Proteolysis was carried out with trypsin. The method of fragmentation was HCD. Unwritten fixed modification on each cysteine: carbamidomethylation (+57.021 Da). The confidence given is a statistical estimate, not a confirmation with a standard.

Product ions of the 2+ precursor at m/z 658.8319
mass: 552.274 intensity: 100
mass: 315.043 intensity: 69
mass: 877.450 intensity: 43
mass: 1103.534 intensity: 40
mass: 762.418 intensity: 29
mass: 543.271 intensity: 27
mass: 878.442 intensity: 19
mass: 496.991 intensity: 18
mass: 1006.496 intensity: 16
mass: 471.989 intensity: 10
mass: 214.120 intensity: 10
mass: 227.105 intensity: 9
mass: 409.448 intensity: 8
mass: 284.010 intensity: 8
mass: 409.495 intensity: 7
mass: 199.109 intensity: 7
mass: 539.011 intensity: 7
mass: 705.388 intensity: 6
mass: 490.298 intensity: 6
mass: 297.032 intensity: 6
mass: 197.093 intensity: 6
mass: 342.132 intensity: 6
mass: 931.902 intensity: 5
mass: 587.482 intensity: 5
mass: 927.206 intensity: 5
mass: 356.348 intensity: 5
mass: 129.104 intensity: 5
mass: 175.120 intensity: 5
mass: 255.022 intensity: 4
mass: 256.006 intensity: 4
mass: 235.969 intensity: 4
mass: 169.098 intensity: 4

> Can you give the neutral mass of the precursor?
M = (m/z − 1.00728) × 2 = 1315.649 Da.

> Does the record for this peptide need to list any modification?
Yes, the peptide is modified: deamidation on Q4.

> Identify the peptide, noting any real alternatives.
VNPQ[Deamidated]DGTNTLTR
Conf.: almost certain, 99%
Lower-ranked matches: none

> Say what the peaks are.
175.120 = y1, 197.093 = b2-17, 199.109 = int PQ[Deamidated]-28, 214.120 = b2, 227.105 = int PQ[Deamidated], 342.132 = int PQ[Deamidated]D, 490.298 = y4, 543.271 = y10-18^2, 552.274 = y10^2, 705.388 = y6, 762.418 = y7, 877.450 = y8, 1006.496 = y9, 1103.534 = y10

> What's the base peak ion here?
The peak at m/z 552.274 belongs to y10^2, i.e. the last 10 residues (PQDGTNTLTR), charge 2+.

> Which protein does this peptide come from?
Histone-lysine N-methyltransferase EHMT1 (EHMT1, Q9H9B1), residues 79 to 90.

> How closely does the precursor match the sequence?
The deviation from the calculated m/z of 658.8257 is +9.4 ppm.